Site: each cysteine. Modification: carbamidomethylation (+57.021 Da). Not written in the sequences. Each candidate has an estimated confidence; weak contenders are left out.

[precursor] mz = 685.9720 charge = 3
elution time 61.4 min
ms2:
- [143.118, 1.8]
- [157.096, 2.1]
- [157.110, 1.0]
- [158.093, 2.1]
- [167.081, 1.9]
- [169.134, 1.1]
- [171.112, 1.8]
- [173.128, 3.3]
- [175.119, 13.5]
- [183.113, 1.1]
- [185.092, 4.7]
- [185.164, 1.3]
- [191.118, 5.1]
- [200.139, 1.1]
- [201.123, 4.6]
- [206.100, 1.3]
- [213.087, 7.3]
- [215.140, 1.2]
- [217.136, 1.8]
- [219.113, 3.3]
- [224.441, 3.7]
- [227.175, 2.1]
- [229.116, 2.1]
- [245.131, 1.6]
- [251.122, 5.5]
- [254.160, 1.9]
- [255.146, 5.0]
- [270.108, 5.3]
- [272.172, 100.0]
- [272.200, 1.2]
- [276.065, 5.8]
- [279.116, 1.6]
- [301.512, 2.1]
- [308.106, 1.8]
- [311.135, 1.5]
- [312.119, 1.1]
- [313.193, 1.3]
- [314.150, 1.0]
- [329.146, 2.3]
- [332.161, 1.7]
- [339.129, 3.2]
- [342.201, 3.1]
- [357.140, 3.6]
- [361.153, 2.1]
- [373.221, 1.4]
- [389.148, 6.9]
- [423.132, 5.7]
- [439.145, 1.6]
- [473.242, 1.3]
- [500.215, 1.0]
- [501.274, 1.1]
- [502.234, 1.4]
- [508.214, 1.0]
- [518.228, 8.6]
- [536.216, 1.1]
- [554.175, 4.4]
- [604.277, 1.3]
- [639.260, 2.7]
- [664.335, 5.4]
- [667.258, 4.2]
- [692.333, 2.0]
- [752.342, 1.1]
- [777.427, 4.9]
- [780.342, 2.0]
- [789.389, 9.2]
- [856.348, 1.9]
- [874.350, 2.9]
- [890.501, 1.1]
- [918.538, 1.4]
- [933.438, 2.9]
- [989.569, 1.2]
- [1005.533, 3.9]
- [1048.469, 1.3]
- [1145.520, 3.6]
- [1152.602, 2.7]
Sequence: MFCDILMPDGSPSFADPR
Match confidence: very high
Also possible: none in contention
Modifications: only the fixed ones
Theoretical neutral mass: 2054.8900 Da
Error: +2.0 ppm
Share of listed intensity explained: 80%
Bond coverage: 12 of 17
Source protein: Glutamine synthetase family protein (OGH68_09860, A0ABY6I7N5)
Protein's organism: Streptomyces peucetius
Observed mass: 2054.894 Da
Residues the ladder does not order: M1-F2, G10-S11, S13-D16
Annotated peaks:
internal SP-CO	157.096
y1-H2O	157.110
y1-NH3	158.093
internal SP-H2O	167.081
y1	175.119
internal SP	185.092
internal FA-CO	191.118
internal DI-CO	201.123
internal PD	213.087
internal LM-CO	217.136
internal FA	219.113
internal IL	227.175
internal DI	229.116
internal LM	245.131
a2	251.122
y2-H2O	254.160
y2-NH3	255.146
internal PDG	270.108
y2	272.172
internal CD	276.065
b2	279.116
internal FC	308.106
internal PSF-H2O	314.150
internal GSPS	329.146
internal PSF	332.161
internal DIL	342.201
internal PDGS	357.140
internal CDI	389.148
internal FCD	423.132
b3	439.145
internal DILM	473.242
internal CDIL	502.234
internal PSFAD	518.228
internal FCDI	536.216
b4	554.175
a5	639.260
b5	667.258
y6	692.333
a6	752.342
b6	780.342
y7	789.389
y9	933.438
y10	1048.469
y11	1145.520

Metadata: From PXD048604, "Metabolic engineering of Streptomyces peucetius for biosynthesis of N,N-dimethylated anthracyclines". Material from Streptomyces peucetius subsp. caesius was analysed. The peptides result from digestion with trypsin. Run on Q Exactive HF, fragmented with HCD.